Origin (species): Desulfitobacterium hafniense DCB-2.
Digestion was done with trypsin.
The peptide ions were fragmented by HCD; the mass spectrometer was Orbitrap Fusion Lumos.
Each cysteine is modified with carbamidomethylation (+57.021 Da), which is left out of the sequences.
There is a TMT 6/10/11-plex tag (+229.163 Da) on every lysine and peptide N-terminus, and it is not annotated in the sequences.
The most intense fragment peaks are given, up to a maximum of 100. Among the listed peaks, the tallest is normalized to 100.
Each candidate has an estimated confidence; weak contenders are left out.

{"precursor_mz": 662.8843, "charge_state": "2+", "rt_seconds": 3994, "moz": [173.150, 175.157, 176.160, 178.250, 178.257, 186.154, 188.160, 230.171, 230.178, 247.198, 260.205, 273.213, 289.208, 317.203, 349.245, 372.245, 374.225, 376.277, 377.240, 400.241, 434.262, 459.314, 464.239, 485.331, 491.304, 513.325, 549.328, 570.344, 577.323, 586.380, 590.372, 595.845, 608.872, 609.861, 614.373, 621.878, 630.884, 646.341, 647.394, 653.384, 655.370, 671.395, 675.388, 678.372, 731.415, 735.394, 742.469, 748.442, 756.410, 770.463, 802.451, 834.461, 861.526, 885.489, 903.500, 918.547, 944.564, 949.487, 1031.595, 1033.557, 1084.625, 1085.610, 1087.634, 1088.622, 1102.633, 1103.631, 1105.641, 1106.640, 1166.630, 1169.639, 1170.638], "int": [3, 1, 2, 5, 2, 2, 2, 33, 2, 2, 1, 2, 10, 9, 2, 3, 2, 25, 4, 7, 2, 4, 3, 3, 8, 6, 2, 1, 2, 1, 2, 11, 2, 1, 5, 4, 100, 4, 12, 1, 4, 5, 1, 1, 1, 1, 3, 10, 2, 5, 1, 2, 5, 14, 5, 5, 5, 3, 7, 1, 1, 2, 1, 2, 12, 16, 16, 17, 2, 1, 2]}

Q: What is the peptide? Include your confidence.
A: SM[Oxidation]LTGVDK
P(correct): 99%

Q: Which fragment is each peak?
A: 376.277 y1, 491.304 y2, 590.372 y3, 647.394 y4, 748.442 y5, 861.526 y6, 317.203 b1, 464.239 b2, 577.323 b3, 678.372 b4, 735.394 b5, 834.461 b6, 949.487 b7, 731.415 y5-NH3, 944.564 y7-CH4SO, 400.241 b2-CH4SO, 513.325 b3-CH4SO, 614.373 b4-CH4SO, 671.395 b5-CH4SO, 770.463 b6-CH4SO, 885.489 b7-CH4SO, 289.208 a1, 549.328 a3, 630.884 prec-CH4SO^2, 230.171 intact tag

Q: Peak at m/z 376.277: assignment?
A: What appears at m/z 376.277 is y1, namely the last residue (K), charge 1+.